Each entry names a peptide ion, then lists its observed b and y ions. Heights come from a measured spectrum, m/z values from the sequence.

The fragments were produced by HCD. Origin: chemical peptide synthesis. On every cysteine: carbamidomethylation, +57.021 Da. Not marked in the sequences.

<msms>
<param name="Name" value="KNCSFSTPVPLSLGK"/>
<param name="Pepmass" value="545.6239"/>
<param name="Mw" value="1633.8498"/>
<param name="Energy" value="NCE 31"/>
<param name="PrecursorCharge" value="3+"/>
<Mz>1021.477 825.356 810.508 724.308 713.456 637.276 614.387 517.334 511.242 490.208 461.708 456.282 405.758 404.250 403.176 319.142 317.218 307.697 204.134 147.113</Mz>
<ab>2 20 29 5 6 9 100 4 1 6 1 1 6 13 1 1 5 22 5 4</ab>
<ann>"b9" "b7" "y8" "b6" "y7" "b5" "y6" "y5" "b9^2" "b4" "b8^2" "y9^2" "y8^2" "y4" "b3" "b5^2" "y3" "y6^2" "y2" "y1"</ann>
</msms>

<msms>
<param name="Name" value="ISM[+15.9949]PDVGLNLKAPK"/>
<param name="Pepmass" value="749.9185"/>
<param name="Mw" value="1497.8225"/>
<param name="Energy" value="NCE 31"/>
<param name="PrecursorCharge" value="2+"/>
<Mz>1255.672 1151.678 1054.625 939.599 840.530 783.509 693.376 670.425 659.307 649.860 576.343 560.238 470.303 443.298 348.159 315.203 244.166 201.123 147.113</Mz>
<ab>4 100 7 16 36 3 10 4 2 22 40 2 6 7 10 14 32 7 13</ab>
<ann>"b12" "y11" "y10" "y9" "y8" "y7" "y13^2" "y6" "b6" "y12^2" "y11^2" "b5" "y9^2" "y4" "b3" "y3" "y2" "b2" "y1"</ann>
</msms>

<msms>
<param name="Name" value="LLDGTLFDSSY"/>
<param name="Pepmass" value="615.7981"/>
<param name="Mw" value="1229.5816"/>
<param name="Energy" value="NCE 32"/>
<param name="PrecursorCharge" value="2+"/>
<Mz>875.451 613.356 500.271 342.202 269.113 227.175 182.081</Mz>
<ab>7 10 15 7 45 17 100</ab>
<ann>"b8" "b6" "b5" "b3" "y2" "b2" "y1"</ann>
</msms>

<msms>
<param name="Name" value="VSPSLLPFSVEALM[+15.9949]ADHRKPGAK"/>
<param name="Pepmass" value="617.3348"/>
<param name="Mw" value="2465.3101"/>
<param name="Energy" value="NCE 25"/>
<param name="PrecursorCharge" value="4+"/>
<Mz>1487.781 1048.570 992.028 935.486 886.959 841.482 813.425 793.479 789.755 769.909 760.744 728.393 720.375 699.382 661.688 655.854 623.993 620.335 597.361 563.793 542.619 513.608 484.277 480.586 437.571 397.243 187.108 147.113</Mz>
<ab>3 4 4 57 7 3 31 4 8 19 100 3 47 3 13 32 33 17 6 8 10 11 4 6 3 6 37 3</ab>
<ann>"b14" "y19^2" "y18^2" "y17^2" "y16^2" "b8" "y15^2" "y7" "y22^3" "y14^2" "y21^3" "y20^3" "y13^2" "y19^3" "y18^3" "y12^2" "y17^3" "y11^2" "b6" "y10^2" "y15^3" "y14^3" "b5" "y13^3" "y12^3" "y7^2" "b2" "y1"</ann>
</msms>

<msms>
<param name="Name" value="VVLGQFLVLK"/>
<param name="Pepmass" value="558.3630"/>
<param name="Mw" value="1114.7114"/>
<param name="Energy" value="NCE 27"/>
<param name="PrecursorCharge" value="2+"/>
<Mz>1016.650 917.582 856.529 804.498 757.461 747.476 644.377 619.418 508.829 497.308 472.349 459.295 374.242 369.250 359.265 312.228 260.197 199.144 147.113</Mz>
<ab>6 100 1 42 2 5 1 6 3 1 2 13 1 1 3 4 5 42 3</ab>
<ann>"y9" "y8" "b8" "y7" "b7" "y6" "b6" "y5" "y9^2" "b5" "y4" "y8^2" "y6^2" "b4" "y3" "b3" "y2" "b2" "y1"</ann>
</msms>

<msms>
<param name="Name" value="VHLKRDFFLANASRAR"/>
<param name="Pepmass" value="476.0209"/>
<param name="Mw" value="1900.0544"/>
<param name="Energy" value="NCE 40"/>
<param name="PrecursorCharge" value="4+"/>
<Mz>858.490 745.406 674.369 634.331 614.353 601.336 578.835 576.817 560.326 555.650 517.955 503.283 489.289 475.257 448.759 429.749 402.257 386.226 373.207 350.219 337.688 280.667 246.156 245.148 237.135 212.143 201.632 175.119</Mz>
<ab>2 7 8 15 5 13 2 23 5 100 45 16 6 8 1 26 2 2 24 5 8 7 11 2 48 1 1 57</ab>
<ann>"y8" "y7" "y6" "y11^2" "b10^2" "y15^3" "b9^2" "y10^2" "y5" "y14^3" "y13^3" "y9^2" "y4" "y12^3" "b7^2" "y8^2" "y3" "b9^3" "y7^2" "b3" "y6^2" "y5^2" "y2" "y4^2" "b2" "b5^3" "y3^2" "y1"</ann>
</msms>

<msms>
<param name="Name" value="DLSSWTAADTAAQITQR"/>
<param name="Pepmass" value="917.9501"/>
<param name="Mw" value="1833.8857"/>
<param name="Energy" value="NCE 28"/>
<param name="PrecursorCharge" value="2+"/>
<Mz>1606.782 1519.750 1432.718 1431.675 1318.591 1246.639 1190.532 1145.591 1119.495 1074.554 1048.458 1003.517 947.411 888.490 832.384 803.895 787.442 761.346 760.379 716.863 716.405 690.309 645.368 623.823 589.262 517.309 404.225 403.182 316.150 303.178 229.118 175.119</Mz>
<ab>3 5 15 2 1 99 2 93 2 100 4 76 3 47 7 1 35 9 1 6 51 14 34 2 9 34 61 10 14 15 30 14</ab>
<ann>"y15" "y14" "y13" "b14" "b13" "y12" "b12" "y11" "b11" "y10" "b10" "y9" "b9" "y8" "b8" "y15^2" "y7" "b7" "y14^2" "y13^2" "y6" "b6" "y5" "y12^2" "b5" "y4" "y3" "b4" "b3" "y2" "b2" "y1"</ann>
</msms>

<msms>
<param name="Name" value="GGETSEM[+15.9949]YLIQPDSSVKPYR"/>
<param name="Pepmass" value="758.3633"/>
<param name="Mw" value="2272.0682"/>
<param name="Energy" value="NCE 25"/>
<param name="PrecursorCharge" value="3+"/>
<Mz>1289.685 1225.541 1176.601 1097.482 1048.542 1015.499 984.398 964.975 951.489 921.459 871.314 856.937 836.462 783.420 708.250 701.888 645.346 588.804 563.330 561.215 524.775 476.248 435.235 432.173 418.735 345.140 244.093 175.119 115.050</Mz>
<ab>8 5 16 9 65 29 14 75 3 49 8 59 8 66 5 52 48 40 7 5 100 4 17 6 12 18 17 3 9</ab>
<ann>"y11" "b11" "y10" "b10" "y9" "y17^2" "b9" "y16^2" "y8" "y15^2" "b8" "y14^2" "y7" "y13^2" "b7" "y12^2" "y11^2" "y10^2" "y4" "b6" "y9^2" "y8^2" "y3" "b5" "y7^2" "b4" "b3" "y1" "b2"</ann>
</msms>

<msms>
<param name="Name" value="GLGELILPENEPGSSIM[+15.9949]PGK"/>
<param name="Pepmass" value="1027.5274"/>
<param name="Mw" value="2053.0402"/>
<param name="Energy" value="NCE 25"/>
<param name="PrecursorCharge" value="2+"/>
<Mz>1606.832 1584.794 1471.710 1358.626 1261.573 1165.610 1132.530 1036.567 1018.487 922.524 889.445 849.443 793.482 792.901 792.392 736.359 735.371 696.429 679.816 648.339 583.345 561.307 470.261 448.222 357.177 301.187 228.134 204.134 171.113 147.113</Mz>
<ab>1 6 23 100 2 5 4 1 5 1 19 1 1 1 1 10 1 43 11 4 56 2 29 8 10 29 2 1 1 1</ab>
<ann>"b16" "y15" "y14" "y13" "y12" "b11" "y11" "b10" "y10" "b9" "y9" "y16^2" "b8" "y15^2" "y8" "y14^2" "y7" "b7" "y13^2" "y6" "b6" "y5" "b5" "y4" "b4" "y3" "b3" "y2" "b2" "y1"</ann>
</msms>

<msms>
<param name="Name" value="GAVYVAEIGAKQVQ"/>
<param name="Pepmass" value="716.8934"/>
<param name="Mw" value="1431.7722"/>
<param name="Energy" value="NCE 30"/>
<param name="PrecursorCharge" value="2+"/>
<Mz>1286.710 1205.652 1187.642 1059.583 1042.589 943.521 931.488 872.484 860.451 803.430 743.441 690.346 652.864 643.859 630.357 594.325 573.336 561.303 530.295 502.298 490.266 472.264 391.198 374.203 246.145 228.134 147.076 129.066</Mz>
<ab>17 7 40 17 16 44 16 18 10 21 21 29 2 3 44 4 12 19 8 20 37 2 72 7 10 100 27 50</ab>
<ann>"b13" "y11" "b12" "b11" "y10" "y9" "b10" "y8" "b9" "b8" "y7" "b7" "y12^2" "b13^2" "y6" "b12^2" "y5" "b6" "b11^2" "y4" "b5" "y9^2" "b4" "y3" "y2" "b3" "y1" "b2"</ann>
</msms>

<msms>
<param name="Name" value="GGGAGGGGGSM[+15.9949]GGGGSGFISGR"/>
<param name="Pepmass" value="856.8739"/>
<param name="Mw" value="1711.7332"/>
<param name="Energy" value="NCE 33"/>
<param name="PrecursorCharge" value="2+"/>
<Mz>1470.639 1413.618 1356.596 1299.575 1242.553 1185.532 1098.500 951.464 894.443 837.421 780.400 735.823 723.378 707.312 636.346 615.248 579.325 528.216 471.195 432.257 414.173 357.152 319.172 300.130 243.109 232.140 175.119 172.072 115.050</Mz>
<ab>5 7 11 10 15 10 18 100 40 31 24 3 14 7 27 4 12 4 5 37 4 8 84 10 6 32 15 14 3</ab>
<ann>"y18" "y17" "y16" "y15" "y14" "y13" "y12" "y11" "y10" "y9" "y8" "y18^2" "y7" "y17^2" "y6" "b10" "y5" "b9" "b8" "y4" "b7" "b6" "y3" "b5" "b4" "y2" "y1" "b3" "b2"</ann>
</msms>

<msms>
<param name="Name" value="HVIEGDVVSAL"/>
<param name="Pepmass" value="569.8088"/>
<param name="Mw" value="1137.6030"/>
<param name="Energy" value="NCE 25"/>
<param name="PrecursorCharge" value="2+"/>
<Mz>1007.516 936.479 849.446 750.378 651.310 504.261 479.261 468.743 425.227 375.693 290.171 203.139 132.102</Mz>
<ab>21 33 74 100 32 6 5 35 35 21 34 41 28</ab>
<ann>"b10" "b9" "b8" "b7" "b6" "b10^2" "b4" "b9^2" "b8^2" "b7^2" "y3" "y2" "y1"</ann>
</msms>